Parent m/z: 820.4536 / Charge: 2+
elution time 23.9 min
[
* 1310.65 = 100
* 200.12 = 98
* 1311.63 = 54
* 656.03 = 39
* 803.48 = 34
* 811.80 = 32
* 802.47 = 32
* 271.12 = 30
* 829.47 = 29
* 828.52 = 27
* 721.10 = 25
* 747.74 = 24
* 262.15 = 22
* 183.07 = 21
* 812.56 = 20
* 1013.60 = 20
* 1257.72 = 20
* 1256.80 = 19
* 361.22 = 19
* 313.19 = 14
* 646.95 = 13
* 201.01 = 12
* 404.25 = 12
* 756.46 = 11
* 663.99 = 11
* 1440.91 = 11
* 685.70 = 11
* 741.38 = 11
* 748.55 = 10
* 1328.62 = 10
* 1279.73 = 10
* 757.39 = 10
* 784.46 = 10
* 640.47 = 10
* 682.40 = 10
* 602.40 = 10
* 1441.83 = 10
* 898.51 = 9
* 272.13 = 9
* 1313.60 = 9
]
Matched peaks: 183.07 = b_2-17 | 200.12 = b_2 | 262.15 = y_2 | 271.12 = b_3 | 361.22 = y_3 | 602.40 = y_5 | 640.47 = b_12(2+) | 685.70 = y_12(2+) | 721.10 = y_13(2+) | 784.46 = a_8 | 811.80 = parent-18(2+) | 828.52 = y_7 | 1013.60 = y_9 | 1256.80 = y_11 | 1279.73 = b_12 | 1440.91 = y_13 | 1441.83 = y_13 13C
Suggested sequence: AQALNEGKPEKIVDK
Probability correct: 99%
Mods: none | Monoisotopic mass: 1638.8941 Da | Mass error: -0.9 ppm | Backbone bonds with an ion: 8 of 14 | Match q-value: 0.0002

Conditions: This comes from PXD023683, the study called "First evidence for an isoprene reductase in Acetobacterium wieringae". Sample conditions: organism: enrichment culture (Acetobacterium wieringae and Comamonas sp.); material: cells; medium: H2/bicarbonate minimal medium; treatment: no isoprene; time: 10 days. Protease for the digest: trypsin. Setup: Orbitrap Fusion Lumos, HCD. MS2 resolution: low (0.5 m/z tolerance).